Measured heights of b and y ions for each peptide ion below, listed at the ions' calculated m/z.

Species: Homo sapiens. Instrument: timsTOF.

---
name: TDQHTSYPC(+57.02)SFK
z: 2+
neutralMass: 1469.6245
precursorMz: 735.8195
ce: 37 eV
ms2:
  381.21: 500  # y3
  482.20: 200  # b4
  541.24: 878  # y4
  583.25: 844  # b5
  638.30: 1000  # y5
  801.36: 478  # y6
  930.40: 533  # b8
  989.44: 433  # y8
  1126.50: 500  # y9

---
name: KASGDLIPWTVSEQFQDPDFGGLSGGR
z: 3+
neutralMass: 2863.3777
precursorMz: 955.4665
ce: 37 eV
ms2:
  289.16: 451  # y3
  376.19: 476  # y4
  481.74: 274  # y10²⁺
  546.30: 555  # y6
  572.30: 433  # b6
  603.32: 293  # y7
  676.82: 622  # y13²⁺
  685.39: 1000  # b7
  740.84: 573  # y14²⁺
  750.39: 354  # y8
  756.89: 469  # b14²⁺
  865.42: 61  # y9
  951.97: 427  # b17²⁺
  962.47: 463  # y10
  968.52: 354  # b9
  1069.57: 256  # b10
  1077.50: 451  # y11
  1090.51: 311  # y20²⁺
  1160.05: 476  # b21²⁺
  1205.55: 232  # y12
  1255.67: 268  # b12
  1352.62: 311  # y13
  1384.71: 408  # b13
  1480.68: 463  # y14

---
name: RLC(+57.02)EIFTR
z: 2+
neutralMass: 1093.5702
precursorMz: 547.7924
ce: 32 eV
ms2:
  423.24: 942  # y3
  536.32: 678  # y4
  559.27: 954  # b4
  665.36: 1000  # y5
  672.35: 655  # b5
  819.42: 333  # b6
  825.39: 586  # y6
  920.47: 506  # b7
  938.48: 356  # y7

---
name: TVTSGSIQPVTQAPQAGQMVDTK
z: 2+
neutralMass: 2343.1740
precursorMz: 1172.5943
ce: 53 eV
ms2:
  446.22: 591  # b5
  462.26: 909  # y4
  533.26: 886  # b6
  593.30: 443  # y5
  646.34: 602  # b7
  721.35: 591  # y6
  774.40: 591  # b8
  778.38: 852  # y7
  849.41: 591  # y8
  1074.52: 636  # y10
  1145.56: 1000  # y11
  1270.66: 580  # b13
  1273.62: 330  # y12
  1374.67: 273  # y13
  1570.79: 557  # y15

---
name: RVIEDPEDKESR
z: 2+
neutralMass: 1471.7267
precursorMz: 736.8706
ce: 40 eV
ms2:
  498.30: 570  # b4
  519.29: 1000  # y4
  613.33: 720  # b5
  839.43: 688  # b7
  860.41: 720  # y7
  954.45: 538  # b8